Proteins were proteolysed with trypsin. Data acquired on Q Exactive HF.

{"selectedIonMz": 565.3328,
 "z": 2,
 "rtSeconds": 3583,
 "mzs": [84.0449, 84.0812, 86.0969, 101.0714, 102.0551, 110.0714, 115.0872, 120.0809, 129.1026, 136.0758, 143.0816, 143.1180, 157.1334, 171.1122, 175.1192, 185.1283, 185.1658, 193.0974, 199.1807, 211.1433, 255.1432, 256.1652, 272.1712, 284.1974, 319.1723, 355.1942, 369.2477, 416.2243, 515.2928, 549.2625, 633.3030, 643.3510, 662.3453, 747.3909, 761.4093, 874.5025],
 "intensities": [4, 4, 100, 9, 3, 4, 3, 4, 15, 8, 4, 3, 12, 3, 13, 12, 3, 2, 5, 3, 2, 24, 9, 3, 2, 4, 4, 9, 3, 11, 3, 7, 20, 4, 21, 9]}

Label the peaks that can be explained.
84.0449 imm(E-H2O)
86.0969 imm(L/I)
102.0551 imm(E)
115.0872 a2
143.0816 b2
175.1192 y1
256.1652 b3
319.1723 y3
369.2477 b4
549.2625 y5
662.3453 y6
761.4093 y7
874.5025 y8

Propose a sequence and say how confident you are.
- AALLVLTESGR (very strong, 99%)
Probable second peptide in the scan: IAVLKDGLLQQVGSPR, 3+, precursor 565.33. Ions: b2 185.1283, y2 272.1712, b3 284.1974, y4 416.2243, y5 515.2928, y6 643.3510